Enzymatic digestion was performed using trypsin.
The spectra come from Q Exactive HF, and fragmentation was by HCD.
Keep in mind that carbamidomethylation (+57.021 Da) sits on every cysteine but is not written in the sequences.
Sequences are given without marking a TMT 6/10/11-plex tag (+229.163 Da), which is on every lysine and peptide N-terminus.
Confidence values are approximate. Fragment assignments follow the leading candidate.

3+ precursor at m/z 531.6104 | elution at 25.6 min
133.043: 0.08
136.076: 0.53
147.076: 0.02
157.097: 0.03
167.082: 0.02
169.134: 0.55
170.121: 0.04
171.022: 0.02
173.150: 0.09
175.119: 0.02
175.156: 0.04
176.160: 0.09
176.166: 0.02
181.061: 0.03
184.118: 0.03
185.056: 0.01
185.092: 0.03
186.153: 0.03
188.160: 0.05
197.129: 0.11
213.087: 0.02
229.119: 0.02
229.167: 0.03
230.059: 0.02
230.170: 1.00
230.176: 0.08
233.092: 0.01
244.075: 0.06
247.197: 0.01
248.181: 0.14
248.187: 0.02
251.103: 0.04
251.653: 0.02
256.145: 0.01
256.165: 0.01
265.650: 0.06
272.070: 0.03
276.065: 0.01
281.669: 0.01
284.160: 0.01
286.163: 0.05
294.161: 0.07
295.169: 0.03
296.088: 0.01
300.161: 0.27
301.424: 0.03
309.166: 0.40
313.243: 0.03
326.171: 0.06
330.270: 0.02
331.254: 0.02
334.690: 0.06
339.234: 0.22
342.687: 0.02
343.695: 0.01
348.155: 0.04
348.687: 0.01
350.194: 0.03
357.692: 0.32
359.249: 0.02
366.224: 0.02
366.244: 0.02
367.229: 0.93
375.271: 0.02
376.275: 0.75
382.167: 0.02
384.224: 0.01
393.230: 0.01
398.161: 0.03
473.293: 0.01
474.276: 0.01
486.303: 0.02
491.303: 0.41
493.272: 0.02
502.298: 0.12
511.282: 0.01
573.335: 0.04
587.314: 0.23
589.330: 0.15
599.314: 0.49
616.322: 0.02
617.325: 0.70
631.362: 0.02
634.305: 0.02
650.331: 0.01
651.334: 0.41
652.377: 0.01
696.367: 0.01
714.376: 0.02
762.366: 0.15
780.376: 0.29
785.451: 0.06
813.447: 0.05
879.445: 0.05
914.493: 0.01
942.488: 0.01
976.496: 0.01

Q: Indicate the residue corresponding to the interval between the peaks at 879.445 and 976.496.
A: Difference 97.051, in line with proline (P) (residue mass 97.053).

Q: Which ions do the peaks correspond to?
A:
mz,ion
376.275,y(1) +K
491.303,y(2) +D
651.334,y(3) +C
326.171,y(3)²⁺
780.376,y(4) +E
879.445,y(5) +V
976.496,y(6) +P
367.229,b(1) +H
184.118,b(1)²⁺
265.650,b(2)²⁺ +Y
617.325,b(3) +S
309.166,b(3)²⁺
714.376,b(4) +P
357.692,b(4)²⁺
813.447,b(5) +V
942.488,b(6) +E
359.249,y(1)-NH3
473.293,y(2)-H2O
474.276,y(2)-NH3
634.305,y(3)-NH3
762.366,y(4)-H2O
599.314,b(3)-H2O
300.161,b(3)-H2O²⁺
696.367,b(4)-H2O
348.687,b(4)-H2O²⁺
339.234,a(1)
502.298,a(2)
589.330,a(3)
785.451,a(5)
914.493,a(6)
157.097,int. SP-CO
167.082,int. SP-H2O
169.134,int. PV-CO
185.092,int. SP
197.129,int. PV
229.119,int. VE
233.092,int. YS-H2O
251.103,int. YS
276.065,int. CD
284.160,int. SPV
348.155,int. YSP
133.043,imm. C(cam)
136.076,imm. Y
230.170,whole tag

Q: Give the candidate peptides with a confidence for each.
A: HYSPVECDK, probability 99%

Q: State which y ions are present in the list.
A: y1, y2, y3, y4, y5 and y6.